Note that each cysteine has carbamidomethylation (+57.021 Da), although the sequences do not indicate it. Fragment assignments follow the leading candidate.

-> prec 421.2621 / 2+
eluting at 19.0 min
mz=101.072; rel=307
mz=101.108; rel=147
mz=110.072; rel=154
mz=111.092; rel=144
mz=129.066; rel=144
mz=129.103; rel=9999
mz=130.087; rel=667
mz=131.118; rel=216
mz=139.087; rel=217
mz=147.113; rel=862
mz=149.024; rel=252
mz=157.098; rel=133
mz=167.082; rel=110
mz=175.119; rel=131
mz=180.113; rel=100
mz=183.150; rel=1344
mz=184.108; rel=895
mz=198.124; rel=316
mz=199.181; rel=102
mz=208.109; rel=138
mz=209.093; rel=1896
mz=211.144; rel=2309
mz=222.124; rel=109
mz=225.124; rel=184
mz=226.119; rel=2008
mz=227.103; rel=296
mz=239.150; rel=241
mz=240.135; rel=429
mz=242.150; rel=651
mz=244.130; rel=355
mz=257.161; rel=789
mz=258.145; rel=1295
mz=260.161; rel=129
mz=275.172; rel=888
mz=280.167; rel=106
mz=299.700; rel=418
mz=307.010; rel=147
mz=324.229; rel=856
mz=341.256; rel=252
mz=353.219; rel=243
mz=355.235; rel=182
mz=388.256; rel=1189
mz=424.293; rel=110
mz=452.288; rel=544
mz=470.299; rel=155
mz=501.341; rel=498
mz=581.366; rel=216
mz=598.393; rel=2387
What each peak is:
y1-H2O: 129.103
y5: 598.393
b2-H2O: 226.119
y2-NH3: 258.145
y3: 388.256
y2: 275.172
y1: 147.113
internal PLL: 324.229
y2-H2O: 257.161
y1-NH3: 130.087
internal PLLQ: 452.288
y4: 501.341
y5^2+: 299.700
b2: 244.130
imm(Q): 101.072
b2-NH3: 227.103
y5-NH3: 581.366
y6-NH3^2+: 355.235
imm(K): 101.108
First choice: DKPLLQK - 0.99
Explained intensity: 68%
Cleavages seen: 5 of 6
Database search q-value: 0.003
Protein match: Albumin (ALB, P35747)
Protein's organism: Equus caballus
Neutral mass: 840.510 Da
Peptide ends: one end was not made by the enzyme

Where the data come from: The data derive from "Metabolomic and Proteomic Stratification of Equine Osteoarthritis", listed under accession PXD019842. The sample was prepared from Equus caballus. Sample conditions: material: synovial fluid; extract: native (no depletion). Enzyme: trypsin. Acquired on Q Exactive.